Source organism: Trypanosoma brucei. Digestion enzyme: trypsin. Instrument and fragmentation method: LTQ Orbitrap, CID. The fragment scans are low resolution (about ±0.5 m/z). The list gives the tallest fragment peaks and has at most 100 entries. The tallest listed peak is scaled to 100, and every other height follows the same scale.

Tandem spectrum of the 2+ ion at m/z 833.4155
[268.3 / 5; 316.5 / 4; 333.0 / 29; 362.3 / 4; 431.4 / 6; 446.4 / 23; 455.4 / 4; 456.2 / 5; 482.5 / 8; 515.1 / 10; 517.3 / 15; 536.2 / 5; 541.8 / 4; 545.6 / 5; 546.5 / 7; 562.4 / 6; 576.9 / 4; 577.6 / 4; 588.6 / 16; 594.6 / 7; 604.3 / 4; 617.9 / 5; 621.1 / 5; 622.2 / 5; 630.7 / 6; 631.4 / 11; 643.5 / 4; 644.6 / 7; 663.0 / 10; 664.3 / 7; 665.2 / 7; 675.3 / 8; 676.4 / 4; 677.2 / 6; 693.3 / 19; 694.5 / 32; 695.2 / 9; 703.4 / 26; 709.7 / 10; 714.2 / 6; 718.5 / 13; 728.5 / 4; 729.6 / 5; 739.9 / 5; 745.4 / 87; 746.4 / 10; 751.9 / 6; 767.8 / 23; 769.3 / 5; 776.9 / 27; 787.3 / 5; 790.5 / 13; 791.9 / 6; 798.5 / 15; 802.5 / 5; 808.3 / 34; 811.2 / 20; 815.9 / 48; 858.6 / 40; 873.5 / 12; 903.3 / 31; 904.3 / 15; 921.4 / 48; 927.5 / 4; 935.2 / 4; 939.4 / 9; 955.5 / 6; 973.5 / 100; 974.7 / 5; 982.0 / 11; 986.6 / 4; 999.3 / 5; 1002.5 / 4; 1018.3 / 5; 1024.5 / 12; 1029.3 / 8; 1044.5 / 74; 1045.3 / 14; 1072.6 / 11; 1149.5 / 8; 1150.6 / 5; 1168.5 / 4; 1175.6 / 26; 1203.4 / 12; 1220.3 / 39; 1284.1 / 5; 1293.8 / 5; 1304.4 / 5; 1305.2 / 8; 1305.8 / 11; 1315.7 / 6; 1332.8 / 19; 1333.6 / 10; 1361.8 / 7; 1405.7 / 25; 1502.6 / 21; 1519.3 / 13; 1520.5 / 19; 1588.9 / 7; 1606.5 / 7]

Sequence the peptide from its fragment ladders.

The precursor at m/z 833.4155, charge 2+, has a neutral mass of 1664.816 Da.

The y ions, taken from the C-terminus, build up from water plus a proton (19.018):
y(n) 446.4: +427.4 = an unresolved gap
y(n) 517.3: +70.9 = A
y(n) 631.4: +114.1 = N
y(n) 745.4: +114.0 = N
y(n) 858.6: +113.2 = L/I
y(n) 973.5: +114.9 = D
y(n) 1044.5: +71.0 = A
y(n) 1175.6: +131.1 = M
y(n) 1405.7: +230.1 = a gap, perhaps D + D, or E + T, or M + V
Last y ion to whole peptide (MH+): 260.1 = a gap, perhaps E + M, or F + L/I, or L/I + M(+15.99), or P + Y

b series read N-terminus first; origin at a proton (1.007):
b(n) 362.3: +361.3 = an unresolved gap
b(n) 622.2: +259.9 = a gap, perhaps E + M, or F + L/I, or L/I + M(+15.99), or P + Y
b(n) 693.3: +71.1 = A
b(n) 808.3: +115.0 = D
b(n) 921.4: +113.1 = L/I
b(n) 1149.5: +228.1 = a gap, perhaps D + L/I, or E + V, or M + P, or N + N

Across the two ladders, b 362.3 to the complement of y 1405.7: 101.2 = T
Across the two ladders, b 362.3 to the complement of y 1175.6: 128.9 = E

What the steps support is [gap 260.1]TEMADLNNA[gap 427.4]; they leave the rest open. L = Leu or Ile.

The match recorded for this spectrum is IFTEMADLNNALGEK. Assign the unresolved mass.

260.1 Da is IF, whose residues add up to 260.152.
427.4 Da is LGEK, whose residues add up to 427.243.
The whole peptide comes to 1664.808 Da, against 1664.816 measured.

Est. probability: 99%
Identified fragments: 362.3 (b3); 446.4 (y4); 517.3 (y5); 588.6 (y11 2+); 604.3 (b5-H2O); 622.2 (b5); 631.4 (y6); 675.3 (b6-H2O); 676.4 (b6-H2O isotope); 693.3 (b6); 694.5 (y13-H2O 2+); 703.4 (y13 2+); 745.4 (y7); 746.4 (y7 isotope); 767.8 (y14-H2O 2+); 776.9 (y14 2+); 808.3 (b7); 858.6 (y8); 903.3 (b8-H2O); 904.3 (b8-H2O isotope); 921.4 (b8); 955.5 (y9-H2O); 973.5 (y9); 974.7 (y9 isotope); 1044.5 (y10); 1149.5 (b10); 1150.6 (b10 isotope); 1175.6 (y11); 1315.7 (b12-H2O); 1405.7 (y13); 1502.6 (b14-NH3)